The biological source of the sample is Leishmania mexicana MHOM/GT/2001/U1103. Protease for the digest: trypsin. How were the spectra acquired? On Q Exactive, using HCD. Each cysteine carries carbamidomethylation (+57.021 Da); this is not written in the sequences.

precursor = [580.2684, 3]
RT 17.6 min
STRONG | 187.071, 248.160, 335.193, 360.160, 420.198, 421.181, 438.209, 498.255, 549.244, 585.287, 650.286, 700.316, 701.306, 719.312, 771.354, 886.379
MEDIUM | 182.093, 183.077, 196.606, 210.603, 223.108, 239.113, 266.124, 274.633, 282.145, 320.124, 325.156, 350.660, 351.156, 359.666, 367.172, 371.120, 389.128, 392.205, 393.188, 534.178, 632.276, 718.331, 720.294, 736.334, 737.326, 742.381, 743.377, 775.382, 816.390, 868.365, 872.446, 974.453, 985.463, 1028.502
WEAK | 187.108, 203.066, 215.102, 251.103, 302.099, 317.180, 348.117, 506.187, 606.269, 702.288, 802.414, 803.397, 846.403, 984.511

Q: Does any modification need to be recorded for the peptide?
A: No, none to report.

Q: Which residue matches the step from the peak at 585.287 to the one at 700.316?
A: The spacing of 115.029 matches aspartate (D), whose residue mass is 115.027.

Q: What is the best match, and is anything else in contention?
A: QATHQTSVDADSYSTK [99%]

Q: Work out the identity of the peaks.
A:
mz,ion
182.093,b2-H2O
183.077,b2-NH3
187.071,int(DA)
187.108,int(SV)
203.066,int(DS)
210.603,b4-H2O(2+)
215.102,int(VD)
223.108,int(SY-CO)
239.113,int(TH)
248.160,y2
251.103,int(SY)
266.124,int(HQ)
274.633,b5-H2O(2+)
302.099,int(DAD)
317.180,y3-H2O
325.156,b6-H2O(2+)
335.193,y3
350.660,y6(2+)
367.172,int(THQ)
389.128,int(DADS)
420.198,b4-H2O
421.181,b4-NH3
438.209,b4
498.255,y4
549.244,b5-NH3
585.287,y5
650.286,b6-NH3
700.316,y6
736.334,b7-H2O
737.326,b7-NH3
771.354,y7
868.365,y8-H2O
886.379,y8